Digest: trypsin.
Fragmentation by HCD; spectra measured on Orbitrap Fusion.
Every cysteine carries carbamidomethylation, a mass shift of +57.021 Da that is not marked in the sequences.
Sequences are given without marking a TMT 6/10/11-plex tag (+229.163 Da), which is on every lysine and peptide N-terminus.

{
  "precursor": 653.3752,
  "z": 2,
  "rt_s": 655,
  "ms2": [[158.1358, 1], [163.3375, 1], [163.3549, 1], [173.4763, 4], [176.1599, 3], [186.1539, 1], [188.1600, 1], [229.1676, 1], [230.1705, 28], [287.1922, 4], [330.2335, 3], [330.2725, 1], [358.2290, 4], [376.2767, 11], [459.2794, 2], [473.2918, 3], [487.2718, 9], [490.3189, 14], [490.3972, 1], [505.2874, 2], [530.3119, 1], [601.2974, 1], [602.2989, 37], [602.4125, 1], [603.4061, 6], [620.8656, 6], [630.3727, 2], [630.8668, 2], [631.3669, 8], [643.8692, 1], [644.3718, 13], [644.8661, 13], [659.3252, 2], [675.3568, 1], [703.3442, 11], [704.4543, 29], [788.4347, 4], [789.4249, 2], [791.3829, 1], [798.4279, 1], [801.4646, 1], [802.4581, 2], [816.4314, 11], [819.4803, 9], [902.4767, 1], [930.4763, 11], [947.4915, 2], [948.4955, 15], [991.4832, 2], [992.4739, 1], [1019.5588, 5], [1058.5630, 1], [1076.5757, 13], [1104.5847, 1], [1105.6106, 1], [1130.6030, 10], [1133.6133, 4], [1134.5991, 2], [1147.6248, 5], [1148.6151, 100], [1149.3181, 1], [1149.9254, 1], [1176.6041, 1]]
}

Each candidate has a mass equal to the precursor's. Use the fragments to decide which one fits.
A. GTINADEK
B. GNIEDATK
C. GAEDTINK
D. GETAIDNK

C, which is GAEDTINK.

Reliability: 99%
Peak assignments: 376.2767 y1+, 490.3189 y2+, 603.4061 y3+, 704.4543 y4+, 819.4803 y5+, 1019.5588 y7+, 287.1922 b1+, 358.2290 b2+, 487.2718 b3+, 602.2989 b4+, 703.3442 b5+, 816.4314 b6+, 930.4763 b7+, 473.2918 y2-NH3+, 801.4646 y5-H2O+, 802.4581 y5-NH3+, 798.4279 b6-H2O+, 330.2335 a2+, 459.2794 a3+, 675.3568 a5+, 788.4347 a6+, 902.4767 a7+, 644.3718 p-H2O++, 644.8661 p-NH3++, 230.1705 cleaved tag